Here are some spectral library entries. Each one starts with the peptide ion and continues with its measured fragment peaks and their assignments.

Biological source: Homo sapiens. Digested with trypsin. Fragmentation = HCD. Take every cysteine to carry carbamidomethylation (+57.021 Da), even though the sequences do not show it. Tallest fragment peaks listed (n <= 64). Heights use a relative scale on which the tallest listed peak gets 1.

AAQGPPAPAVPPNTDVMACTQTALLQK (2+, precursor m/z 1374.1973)
{1887.94, 1.00} "y17"
{1888.92, 0.79}
{860.46, 0.61} "b10"
{593.30, 0.48} "b7"
{533.31, 0.35} "internal PPAPAV"
{1889.90, 0.31}
{266.15, 0.27} "internal PPA"
{590.33, 0.24}
{505.24, 0.18} "b6-NH3"
{434.19, 0.18}
{323.17, 0.16} "internal GPPA"
{761.39, 0.15} "b9"
{2155.10, 0.15} "y20"
{575.29, 0.14} "b7-H2O"
{212.14, 0.13}
{451.23, 0.12}
{576.28, 0.11} "b7-NH3"
{843.44, 0.10} "b10-NH3"
{1870.91, 0.10} "y17-NH3"
{718.39, 0.09}
{832.47, 0.09} "a10"
{388.25, 0.09} "y3"
{522.27, 0.09} "b6"
{505.31, 0.08}
{1062.56, 0.08} "y9"
{538.30, 0.08}
{394.21, 0.08}
{465.24, 0.08}
{1363.72, 0.08} "y12"
{363.16, 0.08}
{1500.69, 0.08}
{491.26, 0.07}
{842.45, 0.07} "b10-H2O"
{562.33, 0.07}
{1133.60, 0.07} "y10"
{2157.02, 0.07}
{595.32, 0.06}
{501.34, 0.06} "y4"
{337.15, 0.06}
{1615.83, 0.06}
{1871.88, 0.06}
{1869.95, 0.06}
{266.11, 0.06}
{269.16, 0.06}
{1264.64, 0.06} "y11"
{337.19, 0.05} "internal PAPA"
{1613.76, 0.05}
{1790.91, 0.05}
{252.13, 0.05} "internal GPP"
{673.44, 0.05}
{789.42, 0.05}
{944.47, 0.05} "y17++"
{1791.85, 0.05}
{1986.96, 0.05}
{258.14, 0.05} "y2-NH3"
{565.31, 0.05} "a7"
{406.21, 0.05}
{826.37, 0.05}
{1418.71, 0.05}
{902.52, 0.05} "y8"
{690.36, 0.04} "b8"
{295.18, 0.04}
{755.34, 0.04}
{1364.70, 0.04}
Match probability: 0.99

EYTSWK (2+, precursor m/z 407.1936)
{247.11, 1.00}
{521.27, 0.82} "y4"
{420.22, 0.77} "y3"
{333.19, 0.53} "y2"
{136.08, 0.48} "immonium Y"
{147.11, 0.36} "y1"
{265.12, 0.30} "a2"
{159.09, 0.26} "immonium W"
{130.09, 0.18} "y1-NH3"
{129.10, 0.18} "y1-H2O"
{417.18, 0.17}
{389.18, 0.15}
{275.10, 0.14} "b2-H2O"
{246.12, 0.12} "internal SW-CO"
{455.24, 0.12}
{202.09, 0.11}
{376.15, 0.11} "b3-H2O"
{274.12, 0.11} "internal SW"
{330.15, 0.09}
{316.16, 0.09} "y2-NH3"
{380.18, 0.09}
{503.26, 0.09} "y4-H2O"
{445.17, 0.08}
{288.17, 0.07}
{261.14, 0.07} "y4++"
{357.16, 0.07}
{459.24, 0.06}
{384.20, 0.06}
{487.22, 0.05}
{298.15, 0.05}
{171.08, 0.05} "internal TS-H2O"
{110.07, 0.05}
{427.16, 0.05}
{684.34, 0.05} "y5"
{153.07, 0.05}
{285.14, 0.05}
{120.08, 0.04}
{203.12, 0.04}
{651.33, 0.04}
{485.25, 0.04}
{143.08, 0.04}
{252.13, 0.04} "y4-H2O++"
{187.09, 0.04}
{671.32, 0.04}
{170.06, 0.04}
{402.21, 0.04} "y3-H2O"
{175.12, 0.03}
{358.14, 0.03}
{366.19, 0.03}
{243.13, 0.03}
{189.09, 0.03} "internal TS"
{351.20, 0.03}
{315.18, 0.03} "y2-H2O"
{130.07, 0.03}
{257.14, 0.03}
{408.95, 0.03}
{161.09, 0.02} "internal TS-CO"
{293.11, 0.02} "b2"
{197.13, 0.02}
{531.26, 0.02}
{132.08, 0.02}
{468.23, 0.01}
{504.27, 0.01}
{220.10, 0.01}
Match probability: 0.99

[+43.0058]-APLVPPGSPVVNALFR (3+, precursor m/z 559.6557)
{719.42, 1.00} "y6"
{620.35, 0.68} "y5"
{212.10, 0.56} "b2"
{325.19, 0.50} "b3"
{169.13, 0.45} "internal VP-CO"
{339.17, 0.42} "internal PPGS"
{915.54, 0.38} "y8"
{120.08, 0.35} "immonium F"
{211.14, 0.33} "internal PL"
{197.13, 0.31} "internal VP"
{163.11, 0.24}
{183.15, 0.24} "internal PL-CO"
{175.12, 0.24} "y1"
{506.31, 0.23} "y4"
{818.49, 0.22} "y7"
{321.16, 0.20}
{535.29, 0.20} "internal PPGSPV"
{648.37, 0.20}
{117.96, 0.18}
{310.21, 0.18} "internal PLV"
{435.27, 0.17} "y3"
{242.11, 0.16} "internal PGS"
{297.19, 0.15} "a3"
{129.10, 0.15}
{630.36, 0.14}
{1156.66, 0.14} "y11"
{252.13, 0.13} "internal PPG"
{322.19, 0.12} "y2"
{507.30, 0.12}
{955.50, 0.12}
{1059.59, 0.12} "y10"
{282.18, 0.11}
{844.48, 0.11}
{199.18, 0.10}
{702.40, 0.10} "y6-NH3"
{147.11, 0.10}
{155.08, 0.10} "internal PG"
{819.48, 0.09}
{424.25, 0.09} "b4"
{603.33, 0.09} "y5-NH3"
{311.17, 0.08}
{381.25, 0.08}
{158.96, 0.08}
{136.08, 0.08}
{701.40, 0.08}
{130.09, 0.08}
{305.16, 0.07} "y2-NH3"
{169.10, 0.07}
{353.26, 0.07}
{634.35, 0.07}
{176.97, 0.07}
{282.22, 0.07}
{561.34, 0.07} "internal PLVPPG"
{214.12, 0.07} "internal VN"
{627.35, 0.07} "y12++"
{157.10, 0.07}
{115.97, 0.06}
{195.08, 0.06}
{126.05, 0.06}
{158.09, 0.04} "y1-NH3"
{892.50, 0.03}
{285.15, 0.03} "internal VNA"
{288.20, 0.03}
{128.95, 0.03}
Match probability: 0.99

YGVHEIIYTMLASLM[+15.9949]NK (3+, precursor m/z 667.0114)
{679.35, 1.00} "y6"
{608.31, 0.64} "y5"
{792.43, 0.46} "y7"
{1076.54, 0.30} "b9"
{661.34, 0.28} "p-NH3+++"
{1058.53, 0.26} "b9-H2O"
{136.08, 0.25} "immonium Y"
{529.77, 0.24} "b9-H2O++"
{812.43, 0.24} "b7"
{538.78, 0.23} "b9++"
{595.29, 0.18} "b10-H2O++"
{1207.59, 0.17} "b10"
{1189.58, 0.17} "b10-H2O"
{521.28, 0.17} "y4"
{975.50, 0.15} "b8"
{408.19, 0.14} "y3"
{923.47, 0.14} "y8"
{604.30, 0.13} "b10++"
{615.35, 0.12} "y6-CH4SO"
{699.35, 0.11} "b6"
{661.00, 0.09} "p-H2O+++"
{660.84, 0.08} "b11++"
{590.30, 0.08} "y5-H2O"
{261.16, 0.08} "y2"
{396.72, 0.07} "y7++"
{544.31, 0.07} "y5-CH4SO"
{728.43, 0.07} "y7-CH4SO"
{1024.52, 0.06} "y9"
{429.09, 0.06}
{662.33, 0.05}
{895.47, 0.05}
{1026.52, 0.05}
{557.29, 0.04}
{359.03, 0.04}
{586.26, 0.04} "b5"
{524.78, 0.04}
{651.84, 0.03} "b11-H2O++"
{217.14, 0.03} "internal ML-CO"
{233.10, 0.03} "internal TM"
{185.13, 0.03} "internal LA"
{696.36, 0.03} "b12++"
{205.10, 0.03} "internal TM-CO"
{474.25, 0.03}
{488.25, 0.03} "b8++"
{129.10, 0.03} "y1-H2O"
{774.42, 0.03} "y7-H2O"
{730.87, 0.03} "b13-H2O++"
{581.29, 0.03}
{245.13, 0.03} "internal ML"
{516.27, 0.03}
{462.25, 0.03}
{913.48, 0.03}
{859.47, 0.03} "y8-CH4SO"
{591.29, 0.03}
{963.44, 0.03}
{265.12, 0.03} "internal YT"
{696.85, 0.03}
{1032.52, 0.02}
{157.13, 0.02} "internal LA-CO"
{387.71, 0.02} "y7-H2O++"
{340.18, 0.02} "y6++"
{247.11, 0.02} "internal YT-H2O"
{355.07, 0.02}
{775.41, 0.02}
Match probability: 0.99